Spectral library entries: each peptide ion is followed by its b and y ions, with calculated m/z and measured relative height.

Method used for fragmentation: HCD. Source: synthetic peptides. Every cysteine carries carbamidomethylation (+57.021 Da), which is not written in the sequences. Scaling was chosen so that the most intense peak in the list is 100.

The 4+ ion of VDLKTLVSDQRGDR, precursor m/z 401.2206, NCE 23
175.119 4 y_1
215.103 7 b_2
278.467 1 y_7 3+
311.490 2 y_8 3+
316.167 52 y_5 2+
373.681 3 y_6 2+
417.197 46 y_7 2+
425.565 11 y_11 3+
463.260 25 y_12 3+
466.731 25 y_8 2+
501.602 100 y_13 3+
523.273 9 y_9 2+
557.329 2 b_5
573.797 31 y_10 2+
637.844 7 y_11 2+
670.413 5 b_6

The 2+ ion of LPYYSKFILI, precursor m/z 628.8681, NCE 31
132.102 38 y_1
211.144 52 b_2
245.186 78 y_2
450.237 31 b_7 2+
506.779 42 b_8 2+
537.271 11 b_4
563.321 9 b_9 2+
572.326 100 y_9 2+
624.303 6 b_5
633.433 12 y_5
720.465 26 y_6
883.529 56 y_7
899.466 92 b_7
1012.550 77 b_8
1046.592 45 y_8
1125.634 14 b_9
1143.645 10 y_9

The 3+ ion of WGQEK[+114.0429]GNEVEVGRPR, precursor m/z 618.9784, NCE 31
175.119 3 y_1
243.151 2 y_4 2+
244.108 7 b_2
272.172 5 y_2
292.685 8 y_5 2+
357.206 3 y_6 2+
372.167 6 b_3
406.741 9 y_7 2+
471.262 3 y_8 2+
485.294 4 y_4
501.209 2 b_4
528.283 6 y_9 2+
556.794 83 y_10 2+
584.363 4 y_5
677.863 38 y_11 2+
713.405 4 y_6
742.384 53 y_12 2+
800.369 1 b_6
806.414 37 y_13 2+
834.924 100 y_14 2+
840.908 37 b_14 2+
1112.581 1 y_10

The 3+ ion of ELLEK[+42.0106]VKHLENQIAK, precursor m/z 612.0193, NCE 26
147.113 7 y_1
218.150 7 y_2
243.134 20 b_2
356.218 2 b_3
408.235 2 y_7 2+
476.764 11 y_8 2+
510.298 2 b_8 2+
540.812 8 y_9 2+
566.840 2 b_9 2+
573.336 3 y_5
590.346 12 y_10 2+
655.366 1 b_5
675.399 30 y_11 2+
688.383 2 b_11 2+
702.378 8 y_6
739.920 55 y_12 2+
752.412 4 b_12 2+
754.435 2 b_6
796.462 100 y_13 2+
808.954 3 b_13 2+
815.462 8 y_7
844.473 5 b_14 2+
853.004 5 y_14 2+
952.521 5 y_8
1080.616 2 y_9

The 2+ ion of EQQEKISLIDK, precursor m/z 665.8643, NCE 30
147.113 45 y_1
258.108 37 b_2
262.140 100 y_2
375.224 26 y_3
386.167 7 b_3
408.763 2 y_7 2+
488.308 12 y_4
515.210 6 b_4
537.314 17 y_9 2+
575.340 46 y_5
601.343 17 y_10 2+
643.305 4 b_5
688.424 36 y_6
756.389 13 b_6
816.519 32 y_7
843.421 7 b_7
945.562 33 y_8
956.505 11 b_8
1069.589 10 b_9
1073.620 35 y_9
1184.616 13 b_10

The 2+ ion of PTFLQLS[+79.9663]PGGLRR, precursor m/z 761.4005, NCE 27
175.119 27 y_1
199.108 6 b_2
346.176 11 b_3
459.260 9 b_4
501.326 12 y_4
587.319 12 b_5
588.816 4 y_10 2+
655.400 100 y_6
662.350 15 y_11 2+
700.403 6 b_6
822.398 18 y_7
935.482 11 y_8
1063.541 7 y_9
1176.625 3 y_10
1323.693 4 y_11
1347.682 6 b_12

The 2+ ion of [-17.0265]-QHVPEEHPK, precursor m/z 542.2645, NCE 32
147.113 3 y_1
244.166 13 y_2
249.098 100 b_2
348.167 37 b_3
368.685 4 y_6 2+
381.224 4 y_3
418.219 1 y_7 2+
510.267 7 y_4
574.262 2 b_5
639.310 2 y_5
703.305 2 b_6
736.362 82 y_6
835.431 8 y_7
840.363 3 b_7

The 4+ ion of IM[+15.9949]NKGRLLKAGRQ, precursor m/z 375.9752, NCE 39
147.076 18 y_1
216.122 3 y_4 2+
261.127 2 b_2
280.169 4 y_5 2+
303.178 43 y_2
333.545 1 y_9 3+
358.697 7 b_6 2+
360.199 54 y_3
376.244 2 y_10 3+
393.253 3 y_7 2+
414.258 4 y_11 3+
431.236 100 y_4
471.304 2 y_8 2+
499.815 57 y_9 2+
559.331 27 y_5
563.862 29 y_10 2+
620.883 11 y_11 2+
672.415 8 y_6
785.499 6 y_7

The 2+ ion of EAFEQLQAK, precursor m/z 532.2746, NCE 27
147.113 26 y_1
201.087 52 b_2
218.150 62 y_2
294.179 2 y_5 2+
346.208 49 y_3
348.155 10 b_3
358.701 6 y_6 2+
432.235 84 y_7 2+
459.293 85 y_4
467.753 5 y_8 2+
477.198 4 b_4
587.351 100 y_5
605.257 2 b_5
716.394 86 y_6
718.341 3 b_6
863.462 58 y_7
934.499 6 y_8

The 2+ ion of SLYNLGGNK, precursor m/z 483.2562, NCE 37
147.113 17 y_1
201.123 45 b_2
261.156 29 y_2
318.177 33 y_3
364.187 3 b_3
375.199 100 y_4
478.230 1 b_4
488.283 54 y_5
602.326 39 y_6
765.389 43 y_7

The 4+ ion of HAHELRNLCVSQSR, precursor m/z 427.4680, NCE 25
173.585 2 b_3 2+
175.119 4 y_1
209.103 10 b_2
238.106 2 b_4 2+
239.124 7 y_4 2+
262.151 15 y_2
286.816 1 b_7 3+
288.659 1 y_5 2+
294.648 1 b_5 2+
324.510 3 b_8 3+
346.162 2 b_3
377.854 27 b_9 3+
390.210 38 y_3
429.720 10 b_7 2+
439.888 11 b_11 3+
475.205 2 b_4
477.242 100 y_4
486.262 32 b_8 2+
560.288 3 y_9 2+
566.277 78 b_9 2+
576.310 23 y_5
615.812 12 b_10 2+
616.830 5 y_10 2+
659.328 2 b_11 2+
681.351 2 y_11 2+
736.341 1 y_6

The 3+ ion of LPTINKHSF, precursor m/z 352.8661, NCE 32
166.086 100 y_1
253.118 42 y_2
390.177 100 y_3
423.727 19 y_7 2+
472.253 27 y_8 2+
518.272 17 y_4
632.315 49 y_5
745.399 32 y_6
846.447 44 y_7